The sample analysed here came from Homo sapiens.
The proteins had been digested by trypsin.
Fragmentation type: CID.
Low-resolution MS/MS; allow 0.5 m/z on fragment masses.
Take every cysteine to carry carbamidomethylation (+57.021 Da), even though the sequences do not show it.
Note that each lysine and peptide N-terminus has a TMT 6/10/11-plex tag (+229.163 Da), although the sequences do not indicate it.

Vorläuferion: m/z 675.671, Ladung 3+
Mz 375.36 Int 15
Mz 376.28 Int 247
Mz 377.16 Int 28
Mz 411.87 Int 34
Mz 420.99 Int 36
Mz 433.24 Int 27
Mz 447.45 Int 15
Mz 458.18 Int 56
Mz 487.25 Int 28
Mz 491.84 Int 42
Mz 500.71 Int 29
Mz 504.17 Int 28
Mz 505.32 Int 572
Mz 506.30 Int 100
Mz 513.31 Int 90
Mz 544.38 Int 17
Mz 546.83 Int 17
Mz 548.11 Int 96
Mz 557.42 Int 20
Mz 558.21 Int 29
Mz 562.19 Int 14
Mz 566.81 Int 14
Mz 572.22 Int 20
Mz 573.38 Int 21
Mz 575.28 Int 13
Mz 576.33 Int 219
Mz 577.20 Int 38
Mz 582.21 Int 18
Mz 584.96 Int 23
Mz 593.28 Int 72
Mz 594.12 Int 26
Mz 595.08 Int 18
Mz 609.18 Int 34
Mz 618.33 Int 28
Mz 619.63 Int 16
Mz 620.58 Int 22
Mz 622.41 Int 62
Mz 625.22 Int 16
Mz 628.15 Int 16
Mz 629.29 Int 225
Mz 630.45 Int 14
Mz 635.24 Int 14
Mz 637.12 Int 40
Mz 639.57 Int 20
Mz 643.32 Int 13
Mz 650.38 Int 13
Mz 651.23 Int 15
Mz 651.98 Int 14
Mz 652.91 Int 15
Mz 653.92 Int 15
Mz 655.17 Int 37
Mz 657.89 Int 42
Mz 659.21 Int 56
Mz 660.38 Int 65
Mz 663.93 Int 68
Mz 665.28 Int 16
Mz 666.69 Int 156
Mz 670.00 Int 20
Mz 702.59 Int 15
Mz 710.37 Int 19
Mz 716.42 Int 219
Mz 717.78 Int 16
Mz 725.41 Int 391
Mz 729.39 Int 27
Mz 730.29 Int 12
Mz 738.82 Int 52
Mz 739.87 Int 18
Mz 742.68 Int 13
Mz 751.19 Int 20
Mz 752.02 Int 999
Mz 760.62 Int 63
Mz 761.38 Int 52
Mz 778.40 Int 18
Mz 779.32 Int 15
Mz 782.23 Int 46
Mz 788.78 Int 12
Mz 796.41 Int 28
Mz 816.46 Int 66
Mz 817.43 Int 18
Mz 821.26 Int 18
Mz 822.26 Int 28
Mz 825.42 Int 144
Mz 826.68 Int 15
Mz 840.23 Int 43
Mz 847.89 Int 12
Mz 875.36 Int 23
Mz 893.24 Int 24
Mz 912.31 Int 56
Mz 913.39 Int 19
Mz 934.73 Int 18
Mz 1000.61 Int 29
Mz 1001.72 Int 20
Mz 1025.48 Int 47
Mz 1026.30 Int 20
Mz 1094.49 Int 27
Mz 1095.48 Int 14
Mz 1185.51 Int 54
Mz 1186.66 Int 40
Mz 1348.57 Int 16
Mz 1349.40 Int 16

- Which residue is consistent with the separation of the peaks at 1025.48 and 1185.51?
  A residue mass of 160.03, that of cysteine (C) with carbamidomethylation, matches the observed gap of 160.03.

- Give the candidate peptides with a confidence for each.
  SYETSDLCYTAEK
ID confidence: confident, 99%
Other candidates: n/a

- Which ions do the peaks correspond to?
  376.28  y1
377.16  y1 isotope
487.25  y2-H2O
500.71  y6++
505.32  y2
506.30  y2 isotope
513.31  b7++
557.42  y7++
576.33  y3
577.20  y3 isotope
593.28  b8++
660.38  y4-NH3
716.42  b10-H2O++
725.41  b10++
752.02  b11-H2O++
825.42  b12++
912.31  b6
913.39  b6 isotope
1000.61  y6
1001.72  y6 isotope
1025.48  b7
1026.30  b7 isotope
1185.51  b8
1186.66  b8 isotope

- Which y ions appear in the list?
  y1, y2, y3, y6 and y7.

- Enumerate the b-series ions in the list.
  b6, b7, b8, b10 and b12.

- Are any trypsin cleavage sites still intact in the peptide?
  No, none.